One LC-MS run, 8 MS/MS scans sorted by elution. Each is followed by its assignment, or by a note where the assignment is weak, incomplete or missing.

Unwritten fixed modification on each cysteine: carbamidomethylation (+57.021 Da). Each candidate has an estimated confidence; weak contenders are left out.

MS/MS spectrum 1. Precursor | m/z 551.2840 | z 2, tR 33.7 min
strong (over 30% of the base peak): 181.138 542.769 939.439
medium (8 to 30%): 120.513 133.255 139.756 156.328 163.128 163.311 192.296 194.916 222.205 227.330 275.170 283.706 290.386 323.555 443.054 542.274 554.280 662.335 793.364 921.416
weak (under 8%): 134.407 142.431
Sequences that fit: {"R[Label:13C(6)]QQENMQR[Label:13C(6)]": "99%"}
PTMs: a heavy SILAC label on R1 and a heavy SILAC label on R8; Monoisotopic mass: 1100.5548 Da; Precursor mass error: -1.2 ppm; Explained intensity: 62%; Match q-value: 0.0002; Species: Homo sapiens; Neutral mass: 1100.553 Da; Order taken from the database: Q2-E4
Identified fragments:
m/z 163.128: y1-H2O
m/z 181.138: y1
m/z 542.274: prec-H2O^2+
m/z 542.769: prec-NH3^2+
m/z 554.280: y4
m/z 662.335: b5
m/z 793.364: b6
m/z 921.416: b7
m/z 939.439: y7

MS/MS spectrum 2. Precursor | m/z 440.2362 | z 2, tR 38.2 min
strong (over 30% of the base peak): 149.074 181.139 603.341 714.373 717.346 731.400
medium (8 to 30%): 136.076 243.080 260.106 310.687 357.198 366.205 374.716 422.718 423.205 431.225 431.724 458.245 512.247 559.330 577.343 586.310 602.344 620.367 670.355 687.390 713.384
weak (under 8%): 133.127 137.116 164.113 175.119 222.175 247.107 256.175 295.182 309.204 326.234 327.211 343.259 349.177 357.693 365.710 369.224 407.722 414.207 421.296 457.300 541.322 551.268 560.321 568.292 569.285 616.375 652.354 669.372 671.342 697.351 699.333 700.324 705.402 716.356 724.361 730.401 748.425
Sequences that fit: unknown
Neutral mass: 878.458 Da

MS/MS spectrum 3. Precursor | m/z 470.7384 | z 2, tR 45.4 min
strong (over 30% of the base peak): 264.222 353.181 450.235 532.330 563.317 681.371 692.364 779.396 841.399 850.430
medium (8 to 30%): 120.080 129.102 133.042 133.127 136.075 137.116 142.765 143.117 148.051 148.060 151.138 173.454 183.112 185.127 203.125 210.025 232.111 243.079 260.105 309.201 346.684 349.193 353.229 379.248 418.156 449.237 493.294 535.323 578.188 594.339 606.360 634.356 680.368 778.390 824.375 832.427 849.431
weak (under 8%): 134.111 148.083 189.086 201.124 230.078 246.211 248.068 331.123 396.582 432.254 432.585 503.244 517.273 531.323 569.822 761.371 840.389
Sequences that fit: {"VCSTNDLK[Label:2H(4)]": "99%"}
PTMs: a SILAC label on K8; Monoisotopic mass: 939.4633 Da; Precursor mass error: -1.2 ppm; Explained intensity: 31%; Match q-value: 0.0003; Species: Homo sapiens; Neutral mass: 939.462 Da; Order taken from the database: none
Identified fragments:
m/z 133.042: immonium C(cam)
m/z 133.127: y1-H2O
m/z 134.111: y1-NH3
m/z 151.138: y1
m/z 232.111: a2
m/z 246.211: y2-H2O
m/z 260.105: b2
m/z 264.222: y2
m/z 331.123: int. TND
m/z 379.248: y3
m/z 418.156: int. STND
m/z 493.294: y4
m/z 594.339: y5
m/z 681.371: y6
m/z 824.375: y7-NH3
m/z 841.399: y7

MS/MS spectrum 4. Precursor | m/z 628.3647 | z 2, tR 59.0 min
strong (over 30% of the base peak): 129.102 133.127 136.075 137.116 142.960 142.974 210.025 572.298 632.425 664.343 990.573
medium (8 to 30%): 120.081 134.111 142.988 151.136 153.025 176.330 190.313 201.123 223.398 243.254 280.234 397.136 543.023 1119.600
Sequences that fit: {"K[Label:13C(6)15N(2)]EETQPPVALK[Label:13C(6)15N(2)]": "75%", "something else": "25%"}
Neutral mass: 1254.715 Da
Identified fragments:
m/z 137.116: y1-H2O
m/z 632.425: y6
m/z 990.573: y9
m/z 1119.600: y10

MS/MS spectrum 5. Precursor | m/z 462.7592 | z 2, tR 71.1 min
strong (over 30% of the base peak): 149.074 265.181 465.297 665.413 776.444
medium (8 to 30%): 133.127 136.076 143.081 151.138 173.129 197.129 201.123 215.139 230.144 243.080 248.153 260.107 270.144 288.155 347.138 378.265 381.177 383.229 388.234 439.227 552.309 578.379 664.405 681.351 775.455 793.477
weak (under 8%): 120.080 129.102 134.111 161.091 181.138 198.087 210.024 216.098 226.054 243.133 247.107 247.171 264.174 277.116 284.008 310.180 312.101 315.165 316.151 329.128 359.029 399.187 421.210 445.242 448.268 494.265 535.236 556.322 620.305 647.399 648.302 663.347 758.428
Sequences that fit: {"MQSLSLNK[Label:2H(4)]": "99%"}
PTMs: a SILAC label on K8; Monoisotopic mass: 923.5048 Da; Precursor mass error: -1.0 ppm; Explained intensity: 62%; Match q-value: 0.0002; Species: Homo sapiens; Neutral mass: 923.504 Da; Order taken from the database: none
Identified fragments:
m/z 133.127: y1-H2O
m/z 134.111: y1-NH3
m/z 151.138: y1
m/z 173.129: int. SL-CO
m/z 198.087: int. QS-H2O
m/z 201.123: int. SL
m/z 216.098: int. QS
m/z 243.080: b2-NH3
m/z 247.171: y2-H2O
m/z 248.153: y2-NH3
m/z 260.107: b2
m/z 265.181: y2
m/z 270.144: int. SLS-H2O
m/z 288.155: int. SLS
m/z 315.165: int. SLN
m/z 329.128: b3-H2O
m/z 347.138: b3
m/z 378.265: y3
m/z 388.234: y7-H2O^2+
m/z 448.268: y4-NH3
m/z 465.297: y4
m/z 578.379: y5
m/z 647.399: y6-H2O
m/z 665.413: y6
m/z 775.455: y7-H2O
m/z 776.444: y7-NH3
m/z 793.477: y7

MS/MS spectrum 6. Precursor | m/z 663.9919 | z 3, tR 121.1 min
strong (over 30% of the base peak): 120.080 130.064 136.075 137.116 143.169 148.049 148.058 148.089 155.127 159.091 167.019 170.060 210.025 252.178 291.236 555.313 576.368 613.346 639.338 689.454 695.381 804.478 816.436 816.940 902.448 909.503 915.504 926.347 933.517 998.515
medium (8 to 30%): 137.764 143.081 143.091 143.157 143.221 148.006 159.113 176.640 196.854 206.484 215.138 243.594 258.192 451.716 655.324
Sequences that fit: {"WPEVDDDSIEDLGEVK[Label:13C(6)15N(2)]K[Label:13C(6)15N(2)]": "90%"}
PTMs: a heavy SILAC label on K16 and a heavy SILAC label on K17; Monoisotopic mass: 1988.9550 Da; Precursor mass error: -0.5 ppm; Explained intensity: 34%; Species: Homo sapiens; Neutral mass: 1988.954 Da; Order taken from the database: P2-I9, G13-V15
Identified fragments:
m/z 137.116: y1-H2O
m/z 155.127: y1
m/z 159.091: immonium W
m/z 291.236: y2
m/z 576.368: y5
m/z 689.454: y6
m/z 804.478: y7
m/z 902.448: y16^2+
m/z 915.504: y8-H2O
m/z 926.347: b8-H2O
m/z 933.517: y8

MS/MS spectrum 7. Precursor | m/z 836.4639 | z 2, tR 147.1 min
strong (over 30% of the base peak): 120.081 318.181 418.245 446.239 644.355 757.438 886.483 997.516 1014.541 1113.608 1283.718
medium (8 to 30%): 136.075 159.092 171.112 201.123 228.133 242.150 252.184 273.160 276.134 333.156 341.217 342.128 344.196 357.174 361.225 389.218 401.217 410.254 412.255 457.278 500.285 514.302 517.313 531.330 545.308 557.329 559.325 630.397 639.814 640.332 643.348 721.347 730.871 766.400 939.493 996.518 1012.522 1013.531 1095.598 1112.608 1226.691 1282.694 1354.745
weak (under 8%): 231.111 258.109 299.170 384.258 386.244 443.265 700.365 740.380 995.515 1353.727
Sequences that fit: {"LGFAGLVQEISFGTTK[Label:2H(4)]": "99%"}
PTMs: a SILAC label on K16; Monoisotopic mass: 1670.9181 Da; Precursor mass error: -2.9 ppm; Explained intensity: 68%; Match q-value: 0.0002; Species: Homo sapiens; Neutral mass: 1670.913 Da; Order taken from the database: L1-G2, S11-F12, G13-T14, T15-K16
Identified fragments:
m/z 120.081: immonium F
m/z 171.112: b2
m/z 201.123: int. IS
m/z 228.133: int. VQ
m/z 242.150: int. AGL
m/z 252.184: y2
m/z 258.109: int. QE
m/z 276.134: int. GFA
m/z 318.181: b3
m/z 333.156: int. GFAG
m/z 341.217: int. LVQ
m/z 357.174: int. VQE
m/z 361.225: a4
m/z 389.218: b4
m/z 410.254: y4
m/z 418.245: a5
m/z 446.239: b5
m/z 531.330: a6
m/z 559.325: b6
m/z 644.355: y6
m/z 757.438: y7
m/z 886.483: y8
m/z 997.516: y9-NH3
m/z 1014.541: y9
m/z 1095.598: y10-H2O
m/z 1113.608: y10
m/z 1226.691: y11
m/z 1283.718: y12
m/z 1354.745: y13

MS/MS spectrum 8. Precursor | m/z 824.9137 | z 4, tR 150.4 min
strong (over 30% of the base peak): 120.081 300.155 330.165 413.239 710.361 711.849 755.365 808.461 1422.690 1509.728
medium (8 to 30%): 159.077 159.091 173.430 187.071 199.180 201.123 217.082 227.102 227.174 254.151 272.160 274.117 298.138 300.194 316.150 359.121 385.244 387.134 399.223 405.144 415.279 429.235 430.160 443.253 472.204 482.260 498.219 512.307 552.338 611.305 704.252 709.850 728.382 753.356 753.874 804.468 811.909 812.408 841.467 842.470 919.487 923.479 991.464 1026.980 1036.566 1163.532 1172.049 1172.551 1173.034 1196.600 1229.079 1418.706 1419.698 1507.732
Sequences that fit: {"ADIIVSELLGSFADNELSPECLDGAQHFLK[Label:13C(6)15N(2)]": "99%"}
PTMs: a heavy SILAC label on K30; Monoisotopic mass: 3295.6162 Da; Precursor mass error: +2.9 ppm; Explained intensity: 74%; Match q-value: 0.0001; Species: Homo sapiens; Neutral mass: 3295.626 Da; Order taken from the database: A1-D2, S6-E7, G10-E16, P19-E20, G24-Q26, F28-K30
Identified fragments:
m/z 120.081: immonium F
m/z 159.077: a2
m/z 187.071: b2
m/z 199.180: int. II-CO
m/z 201.123: int. LS
m/z 217.082: int. SE
m/z 227.102: int. PE
m/z 227.174: int. II
m/z 272.160: a3
m/z 298.138: int. VSE-H2O
m/z 300.155: b3
m/z 300.194: int. IVS
m/z 316.150: int. VSE
m/z 330.165: int. SEL
m/z 359.121: int. DNE
m/z 385.244: a4
m/z 387.134: int. PEC
m/z 413.239: b4
m/z 415.279: y3
m/z 429.235: int. IVSE
m/z 430.160: int. ADNE
m/z 443.253: int. SELL
m/z 472.204: int. DNEL
m/z 512.307: b5
m/z 552.338: y4
m/z 711.849: y12^2+
m/z 728.382: b7
m/z 755.365: y13^2+
m/z 808.461: y7
m/z 811.909: y14^2+
m/z 812.408: y14^2+ isotope
m/z 841.467: b8
m/z 923.479: y8
m/z 1036.566: y9
m/z 1163.532: y21-NH3^2+
m/z 1172.049: y21^2+
m/z 1172.551: y21^2+ isotope
m/z 1196.600: y10
m/z 1422.690: y12
m/z 1509.728: y13

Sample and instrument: organism=Homo sapiens. Triplex SILAC HEK293T, PP7-tagged RNA baits captured with PCP-3xFLAG on M2 FLAG beads; on-bead DTT reduction and trypsin digestion; 50 cm PepMap C18 nano-LC, 180 min gradient; Orbitrap Fusion. Sample conditions: strain: HEK293T; material: cells; extract: FLAG pull-down of PP7-tagged RNA. Proteolysis: trypsin. MS instrument: Orbitrap Fusion | fragmentation: HCD.